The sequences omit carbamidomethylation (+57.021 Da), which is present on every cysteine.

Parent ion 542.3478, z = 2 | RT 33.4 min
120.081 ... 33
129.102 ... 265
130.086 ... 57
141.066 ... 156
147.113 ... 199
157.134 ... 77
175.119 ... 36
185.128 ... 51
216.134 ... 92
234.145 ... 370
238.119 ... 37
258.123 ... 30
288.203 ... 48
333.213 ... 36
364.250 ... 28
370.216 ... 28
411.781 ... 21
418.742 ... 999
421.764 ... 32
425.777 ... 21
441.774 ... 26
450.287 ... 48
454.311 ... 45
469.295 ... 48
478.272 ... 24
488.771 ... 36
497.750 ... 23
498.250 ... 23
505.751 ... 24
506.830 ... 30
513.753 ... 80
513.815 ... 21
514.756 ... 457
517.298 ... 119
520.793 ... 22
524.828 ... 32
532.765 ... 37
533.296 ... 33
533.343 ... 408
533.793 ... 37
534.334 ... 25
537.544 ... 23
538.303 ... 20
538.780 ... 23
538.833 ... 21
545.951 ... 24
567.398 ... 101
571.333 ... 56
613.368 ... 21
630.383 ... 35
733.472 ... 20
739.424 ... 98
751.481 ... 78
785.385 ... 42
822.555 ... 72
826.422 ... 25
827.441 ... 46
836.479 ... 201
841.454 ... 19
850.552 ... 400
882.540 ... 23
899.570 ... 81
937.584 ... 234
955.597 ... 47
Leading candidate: AILRIPSVSK - 0.99
Molecular formula: C49H90N14O13
Calculated monoisotopic mass: 1082.6812 Da
Precursor error: -0.1 ppm
Share of listed intensity explained: 50%
Bonds covered: 7 of 9
Measured neutral mass: 1082.681 Da
Residues the ladder does not order: L3-R4, P6-S7
Interpreted peaks: 129.102 [y1-H2O] | 130.086 [y1-NH3] | 147.113 [y1] | 157.134 [a2] | 185.128 [b2] | 216.134 [y2-H2O] | 234.145 [y2] | 333.213 [y3] | 425.777 [b8(2+)] | 441.774 [y8-NH3(2+)] | 450.287 [y8(2+)] | 454.311 [b4] | 469.295 [b9(2+)] | 506.830 [y9(2+)] | 517.298 [y5] | 533.343 [prec-H2O(2+)] | 567.398 [b5] | 630.383 [y6] | 733.472 [b7-H2O] | 751.481 [b7] | 822.555 [a8] | 850.552 [b8] | 882.540 [y8-NH3] | 899.570 [y8] | 937.584 [b9]

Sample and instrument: Fragmented by HCD. These are synthetic peptides, not a digest.